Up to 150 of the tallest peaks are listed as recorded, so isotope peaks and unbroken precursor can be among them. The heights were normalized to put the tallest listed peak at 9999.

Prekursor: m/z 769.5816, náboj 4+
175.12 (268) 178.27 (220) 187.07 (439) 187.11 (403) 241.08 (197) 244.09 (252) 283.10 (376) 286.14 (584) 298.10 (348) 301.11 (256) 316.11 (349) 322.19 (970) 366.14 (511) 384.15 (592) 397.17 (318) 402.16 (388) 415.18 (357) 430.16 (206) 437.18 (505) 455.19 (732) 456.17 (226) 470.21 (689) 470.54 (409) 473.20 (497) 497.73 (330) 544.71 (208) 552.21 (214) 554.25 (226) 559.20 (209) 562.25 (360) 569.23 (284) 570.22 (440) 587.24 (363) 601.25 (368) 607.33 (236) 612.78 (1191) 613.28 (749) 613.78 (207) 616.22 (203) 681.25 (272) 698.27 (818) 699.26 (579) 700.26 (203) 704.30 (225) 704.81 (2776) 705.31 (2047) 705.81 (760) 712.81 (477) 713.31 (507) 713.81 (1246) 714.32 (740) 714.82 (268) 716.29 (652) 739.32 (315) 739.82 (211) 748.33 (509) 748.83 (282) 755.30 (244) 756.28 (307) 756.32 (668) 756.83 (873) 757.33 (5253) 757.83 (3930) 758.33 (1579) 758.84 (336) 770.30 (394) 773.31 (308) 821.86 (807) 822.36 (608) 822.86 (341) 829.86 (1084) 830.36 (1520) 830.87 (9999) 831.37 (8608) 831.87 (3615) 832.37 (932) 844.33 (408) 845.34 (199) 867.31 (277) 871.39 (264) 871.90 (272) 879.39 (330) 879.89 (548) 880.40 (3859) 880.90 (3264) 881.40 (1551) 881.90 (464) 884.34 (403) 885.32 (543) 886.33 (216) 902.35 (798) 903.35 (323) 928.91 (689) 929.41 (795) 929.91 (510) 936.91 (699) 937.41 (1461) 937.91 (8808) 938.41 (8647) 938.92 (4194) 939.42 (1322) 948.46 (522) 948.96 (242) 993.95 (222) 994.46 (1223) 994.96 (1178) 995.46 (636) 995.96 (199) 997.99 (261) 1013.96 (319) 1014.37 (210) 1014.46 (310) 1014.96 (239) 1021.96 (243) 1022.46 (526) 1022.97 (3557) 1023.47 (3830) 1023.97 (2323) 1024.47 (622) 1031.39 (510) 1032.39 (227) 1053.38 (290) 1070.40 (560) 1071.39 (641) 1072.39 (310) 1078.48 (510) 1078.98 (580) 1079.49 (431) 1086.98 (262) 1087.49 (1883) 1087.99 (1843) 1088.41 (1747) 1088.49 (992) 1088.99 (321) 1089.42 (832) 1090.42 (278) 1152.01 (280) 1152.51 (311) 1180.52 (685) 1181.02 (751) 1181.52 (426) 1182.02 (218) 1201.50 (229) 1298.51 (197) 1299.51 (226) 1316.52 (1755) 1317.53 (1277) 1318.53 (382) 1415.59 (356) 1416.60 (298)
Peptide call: EGNTANEGEEGLDVFSW(ox)TEEEEREFR
How sure: 90%
Theoretical neutral mass: 3074.3013 Da
Precursor error: -1.3 ppm
Share of listed intensity explained: 88%
Bond coverage: 21 of 25
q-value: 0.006
Source protein: DNA replication licensing factor MCM2 (MCM2, P29469)
Residues: 460-485
Taxon: Saccharomyces cerevisiae
Peak annotations: 175.12 -> y_1, 187.07 -> b_2, 244.09 -> int. NE, 283.10 -> b_3-H2O, 286.14 -> int. GLD, 298.10 -> int. EGE-H2O, 301.11 -> b_3, 316.11 -> int. EGE, 322.19 -> y_2, 384.15 -> b_4-H2O, 402.16 -> b_4, 415.18 -> int. EGLD, 430.16 -> int. NEGE, 455.19 -> b_5-H2O, 456.17 -> b_5-NH3, 473.20 -> b_5, 497.73 -> y_7++, 554.25 -> y_12+++, 562.25 -> y_8++, 569.23 -> b_6-H2O, 570.22 -> b_6-NH3, 587.24 -> b_6, 607.33 -> y_4, 612.78 -> y_9++, 613.28 -> y_9++ isotope, 613.78 -> y_9++ 2nd isotope, 698.27 -> b_7-H2O, 699.26 -> b_7-NH3, 700.26 -> b_7-NH3 isotope, 704.81 -> y_10-H2O++, 705.31 -> y_10-H2O++ isotope, 705.81 -> y_10-H2O++ 2nd isotope, 713.81 -> y_10++, 714.32 -> y_10++ isotope, 714.82 -> y_10++ 2nd isotope, 716.29 -> b_7, 748.33 -> y_11-H2O++, 748.83 -> y_11-H2O++ isotope, 755.30 -> b_8-H2O, 756.28 -> b_8-NH3, 757.33 -> y_11++, 757.83 -> y_11++ isotope, 758.33 -> y_11++ 2nd isotope, 758.84 -> y_11++ 3rd isotope, 773.31 -> b_8, 821.86 -> y_12-H2O++, 822.36 -> y_12-H2O++ isotope, 822.86 -> y_12-H2O++ 2nd isotope, 830.36 -> y_20+++, 830.87 -> y_12++, 831.37 -> y_12++ isotope, 831.87 -> y_12++ 2nd isotope, 832.37 -> y_12++ 3rd isotope, 871.39 -> y_13-H2O++, 871.90 -> y_13-H2O++ isotope, 880.40 -> y_13++, 880.90 -> y_13++ isotope, 881.40 -> y_13++ 2nd isotope, 881.90 -> y_13++ 3rd isotope, 884.34 -> b_9-H2O, 885.32 -> b_9-NH3, 886.33 -> b_9-NH3 isotope, 902.35 -> b_9, 903.35 -> b_9 isotope, 928.91 -> y_14-H2O++, 929.41 -> y_14-H2O++ isotope, 929.91 -> y_14-H2O++ 2nd isotope, 937.91 -> y_14++, 938.41 -> y_14++ isotope, 938.92 -> y_14++ 2nd isotope, 939.42 -> y_14++ 3rd isotope, 994.46 -> y_7, 995.46 -> y_7 isotope, 1013.96 -> y_16-H2O++, 1014.37 -> b_10-NH3, 1014.46 -> y_16-H2O++ isotope, 1014.96 -> y_16-H2O++ 2nd isotope, 1022.97 -> y_16++, 1023.47 -> y_16++ isotope, 1023.97 -> y_16++ 2nd isotope, 1024.47 -> y_16++ 3rd isotope, 1031.39 -> b_10, 1032.39 -> b_10 isotope, 1070.40 -> b_11-H2O, 1071.39 -> b_11-NH3, 1072.39 -> b_11-NH3 isotope, 1078.48 -> y_17-H2O++, 1078.98 -> y_17-H2O++ isotope, 1079.49 -> y_17-H2O++ 2nd isotope, 1087.49 -> y_17++, 1087.99 -> y_17++ isotope, 1088.41 -> b_11, 1088.49 -> y_17++ 2nd isotope, 1088.99 -> y_17++ 3rd isotope, 1089.42 -> b_11 isotope, 1090.42 -> b_11 2nd isotope, 1152.01 -> y_18++, 1152.51 -> y_18++ isotope, 1180.52 -> y_19++, 1181.02 -> y_19++ isotope, 1181.52 -> y_19++ 2nd isotope, 1182.02 -> y_19++ 3rd isotope, 1201.50 -> b_12, 1298.51 -> b_13-H2O, 1299.51 -> b_13-NH3, 1316.52 -> b_13, 1317.53 -> b_13 isotope, 1318.53 -> b_13 2nd isotope, 1415.59 -> b_14, 1416.60 -> b_14 isotope

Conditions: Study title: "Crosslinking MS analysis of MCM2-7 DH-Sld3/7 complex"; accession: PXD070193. Taxonomy: Saccharomyces cerevisiae. Proteolytic enzyme: trypsin. Measurements were performed with Orbitrap Fusion Lumos as the instrument.